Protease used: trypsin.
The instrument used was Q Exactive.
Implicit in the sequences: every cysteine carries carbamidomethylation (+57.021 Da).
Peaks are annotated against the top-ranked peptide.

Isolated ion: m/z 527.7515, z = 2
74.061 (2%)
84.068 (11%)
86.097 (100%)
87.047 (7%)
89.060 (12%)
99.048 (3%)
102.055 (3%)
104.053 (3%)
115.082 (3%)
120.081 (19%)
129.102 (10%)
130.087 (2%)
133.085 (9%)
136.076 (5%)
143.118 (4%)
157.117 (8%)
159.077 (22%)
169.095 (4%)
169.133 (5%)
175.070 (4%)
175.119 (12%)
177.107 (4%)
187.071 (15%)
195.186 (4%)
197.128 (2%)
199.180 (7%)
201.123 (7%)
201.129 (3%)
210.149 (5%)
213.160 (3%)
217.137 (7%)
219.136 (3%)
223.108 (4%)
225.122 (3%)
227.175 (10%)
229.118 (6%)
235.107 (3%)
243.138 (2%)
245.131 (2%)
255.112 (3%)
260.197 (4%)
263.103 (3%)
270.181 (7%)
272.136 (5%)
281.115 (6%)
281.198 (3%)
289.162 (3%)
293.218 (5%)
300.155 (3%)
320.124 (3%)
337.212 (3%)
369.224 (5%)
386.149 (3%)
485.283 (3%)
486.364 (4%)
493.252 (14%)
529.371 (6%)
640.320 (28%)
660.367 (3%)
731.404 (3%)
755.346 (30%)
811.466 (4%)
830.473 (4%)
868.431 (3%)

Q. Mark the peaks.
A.
175.119  y1+
289.162  y2+
493.252  y4+
640.320  y5+
755.346  y6+
868.431  y7+
187.071  b2+
300.155  b3+
272.136  y2-NH3+
159.077  a2+
201.123  int. ID-CO
229.118  int. ID
235.107  int. DF-CO
263.103  int. DF
320.124  int. DFG
86.097  imm(L/I)
120.081  imm(F)

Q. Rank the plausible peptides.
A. DAIDFGFNR 0.99

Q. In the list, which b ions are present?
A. b2 and b3.